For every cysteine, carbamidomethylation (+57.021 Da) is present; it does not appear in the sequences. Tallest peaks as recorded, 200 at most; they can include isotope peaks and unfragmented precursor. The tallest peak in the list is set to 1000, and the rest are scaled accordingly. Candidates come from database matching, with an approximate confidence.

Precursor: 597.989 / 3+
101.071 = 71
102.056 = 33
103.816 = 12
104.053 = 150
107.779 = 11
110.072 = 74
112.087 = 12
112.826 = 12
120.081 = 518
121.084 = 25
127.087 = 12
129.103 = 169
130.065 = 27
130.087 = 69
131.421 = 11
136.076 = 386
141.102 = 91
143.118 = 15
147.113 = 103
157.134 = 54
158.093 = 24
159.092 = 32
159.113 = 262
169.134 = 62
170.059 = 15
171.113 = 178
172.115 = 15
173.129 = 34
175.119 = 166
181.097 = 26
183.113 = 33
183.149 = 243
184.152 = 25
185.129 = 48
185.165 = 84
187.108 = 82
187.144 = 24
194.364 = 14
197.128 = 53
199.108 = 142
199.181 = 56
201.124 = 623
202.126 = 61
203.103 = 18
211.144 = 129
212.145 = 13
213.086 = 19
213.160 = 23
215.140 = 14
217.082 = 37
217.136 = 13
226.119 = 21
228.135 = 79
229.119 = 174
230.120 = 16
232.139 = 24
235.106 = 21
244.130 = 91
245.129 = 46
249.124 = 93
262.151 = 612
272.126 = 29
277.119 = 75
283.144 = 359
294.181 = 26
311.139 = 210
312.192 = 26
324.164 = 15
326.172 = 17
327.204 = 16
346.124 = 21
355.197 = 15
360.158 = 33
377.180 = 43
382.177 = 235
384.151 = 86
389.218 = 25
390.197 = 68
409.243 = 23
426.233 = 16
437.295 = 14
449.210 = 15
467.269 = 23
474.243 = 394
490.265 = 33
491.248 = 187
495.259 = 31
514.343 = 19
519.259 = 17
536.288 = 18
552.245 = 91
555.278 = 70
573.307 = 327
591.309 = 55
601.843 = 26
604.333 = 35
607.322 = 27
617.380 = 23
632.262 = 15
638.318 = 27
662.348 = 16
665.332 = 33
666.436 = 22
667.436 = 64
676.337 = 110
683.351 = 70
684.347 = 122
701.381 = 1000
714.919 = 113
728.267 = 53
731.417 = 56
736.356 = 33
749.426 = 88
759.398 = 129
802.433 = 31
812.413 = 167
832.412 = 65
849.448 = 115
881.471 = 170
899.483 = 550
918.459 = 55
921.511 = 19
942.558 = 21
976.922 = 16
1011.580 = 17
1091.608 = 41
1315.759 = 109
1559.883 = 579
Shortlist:
1. FYALSTPLPTPITNEK - 0.99
Chemical formula: C84H130N18O25
Monoisotopic mass: 1790.9455 Da
Matched intensity: 38%
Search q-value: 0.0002
Observed mass: 1790.945 Da
Residues the ladder does not order: F1-Y2, S5-T6, P7-L8, N14-E15
Peak annotations: 147.113 y1; 390.197 y3; 491.248 y4; 604.333 y5; 701.381 y6; 802.433 y7; 899.483 y8; 311.139 b2; 382.177 b3; 495.259 b4; 683.351 b6; 129.103 y1-H2O; 130.087 y1-NH3; 684.347 y6-NH3; 881.471 y8-H2O; 1091.608 y10-H2O; 665.332 b6-H2O; 283.144 a2; 467.269 a4; 294.181 internal TPL-H2O; 312.192 internal TPL; 409.243 internal TPLP; 426.233 internal PITN; 555.278 internal PITNE; 102.056 imm(E); 120.081 imm(F); 136.076 imm(Y); 121.084 imm(F) isotope

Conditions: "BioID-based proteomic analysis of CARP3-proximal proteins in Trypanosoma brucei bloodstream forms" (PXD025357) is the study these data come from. The sample was obtained from Trypanosoma brucei. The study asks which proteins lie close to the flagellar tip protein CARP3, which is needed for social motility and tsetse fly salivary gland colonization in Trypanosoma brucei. Conditions of this sample: material: cells; time: bloodstream form. Cleavage enzyme: trypsin. Data were collected on Q Exactive. These are deconvoluted peaks, so an ion of higher charge, the precursor included, can appear at its 1+ m/z.